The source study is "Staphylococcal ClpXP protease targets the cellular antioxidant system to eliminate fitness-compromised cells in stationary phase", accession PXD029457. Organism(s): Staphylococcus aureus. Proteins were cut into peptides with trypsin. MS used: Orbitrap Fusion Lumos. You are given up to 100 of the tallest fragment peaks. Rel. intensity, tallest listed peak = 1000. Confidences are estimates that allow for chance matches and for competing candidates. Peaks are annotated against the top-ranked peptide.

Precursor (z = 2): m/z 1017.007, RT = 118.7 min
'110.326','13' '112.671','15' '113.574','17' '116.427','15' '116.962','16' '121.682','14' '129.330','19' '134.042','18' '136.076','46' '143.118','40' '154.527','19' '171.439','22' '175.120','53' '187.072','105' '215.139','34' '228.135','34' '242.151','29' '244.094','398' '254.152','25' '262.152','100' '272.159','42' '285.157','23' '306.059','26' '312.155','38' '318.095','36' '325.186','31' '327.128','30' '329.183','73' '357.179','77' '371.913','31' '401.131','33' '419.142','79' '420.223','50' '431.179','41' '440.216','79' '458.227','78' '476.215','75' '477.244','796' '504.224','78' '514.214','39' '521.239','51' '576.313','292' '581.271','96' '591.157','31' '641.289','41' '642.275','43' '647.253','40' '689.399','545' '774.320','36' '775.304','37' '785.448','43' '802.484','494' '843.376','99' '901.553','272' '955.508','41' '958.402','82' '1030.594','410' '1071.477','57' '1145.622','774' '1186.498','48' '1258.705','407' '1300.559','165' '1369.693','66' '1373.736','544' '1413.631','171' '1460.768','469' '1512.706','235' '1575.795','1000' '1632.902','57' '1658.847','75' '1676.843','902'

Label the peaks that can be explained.
175.12 y1; 420.22 y4; 477.24 y5; 576.31 y6; 689.40 y7; 802.48 y8; 901.55 y9; 1030.59 y10; 1145.62 y11; 1258.71 y12; 1373.74 y13; 1460.77 y14; 1575.80 y15; 1676.84 y16; 187.07 b2; 244.09 b3; 357.18 b4; 458.23 b5; 440.22 b5-H2O; 642.28 b7-H2O; 329.18 a4; 215.14 internal-LT; 242.15 internal-AGL; 318.10 internal-N[Deamidated]SD; 419.14 internal-TN[Deamidated]SD; 431.18 internal-N[Deamidated]SDI

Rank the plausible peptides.
DAGLTN[Deamidated]SDIDEVILVGGSTR
Assignment confidence: very strong, 99%

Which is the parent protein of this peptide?
Chaperone protein DnaK (dnaK, P45554), residues 296 to 315 (shared; other genes: 1).

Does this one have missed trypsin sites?
It has none.